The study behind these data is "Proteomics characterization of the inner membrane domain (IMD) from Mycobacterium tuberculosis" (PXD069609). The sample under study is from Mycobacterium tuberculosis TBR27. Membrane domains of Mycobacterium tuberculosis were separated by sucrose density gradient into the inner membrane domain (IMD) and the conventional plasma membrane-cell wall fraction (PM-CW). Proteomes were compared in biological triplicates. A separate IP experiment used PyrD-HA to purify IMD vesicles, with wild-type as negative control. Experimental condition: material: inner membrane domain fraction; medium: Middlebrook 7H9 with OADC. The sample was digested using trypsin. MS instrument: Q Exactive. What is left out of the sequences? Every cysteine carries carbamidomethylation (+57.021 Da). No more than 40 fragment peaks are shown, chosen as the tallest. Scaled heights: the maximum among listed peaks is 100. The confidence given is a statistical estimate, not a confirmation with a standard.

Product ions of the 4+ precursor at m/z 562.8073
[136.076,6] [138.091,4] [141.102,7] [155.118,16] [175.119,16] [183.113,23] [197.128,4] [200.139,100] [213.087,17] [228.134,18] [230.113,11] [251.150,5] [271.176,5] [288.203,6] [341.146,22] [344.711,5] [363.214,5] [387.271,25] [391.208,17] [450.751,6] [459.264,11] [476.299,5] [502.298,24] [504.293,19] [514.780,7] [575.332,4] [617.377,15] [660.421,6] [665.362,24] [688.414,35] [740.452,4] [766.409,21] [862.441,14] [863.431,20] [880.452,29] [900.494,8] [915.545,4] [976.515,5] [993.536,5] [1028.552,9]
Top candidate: NLPGVHILAPDQLNTYDVLR
Match probability: 0.99
Mods: none
Precursor mass error: -0.5 ppm
Share of listed intensity explained: 72%
Backbone bonds with an ion: 10 of 19
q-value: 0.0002
From protein: Large ribosomal subunit protein uL4 (rplD, P9WH85)
Location: 177-196
Taxon: Mycobacterium tuberculosis
Neutral mass: 2247.200 Da
Residues the ladder does not order: N1-L2, P3-A9, P10-Q12
Matched peaks:
[136.076,6][immonium Y] [138.091,4][unassigned] [141.102,7][unassigned] [155.118,16][unassigned] [175.119,16][y1] [183.113,23][unassigned] [197.128,4][unassigned] [200.139,100][a2] [213.087,17][internal-PD] [228.134,18][b2] [230.113,11][unassigned] [251.150,5][internal-HI] [271.176,5][y2-NH3] [288.203,6][y2] [341.146,22][internal-PDQ] [344.711,5][unassigned] [363.214,5][unassigned] [387.271,25][y3] [391.208,17][internal-PGVH] [450.751,6][unassigned] [459.264,11][unassigned] [476.299,5][unassigned] [502.298,24][y4] [504.293,19][internal-PGVHI] [514.780,7][unassigned] [575.332,4][unassigned] [617.377,15][internal-PGVHIL] [660.421,6][unassigned] [665.362,24][y5] [688.414,35][unassigned] [740.452,4][unassigned] [766.409,21][y6] [862.441,14][y7-H2O] [863.431,20][y7-NH3] [880.452,29][y7] [900.494,8][unassigned] [915.545,4][b9] [976.515,5][y8-NH3] [993.536,5][y8] [1028.552,9][b19-H2O++]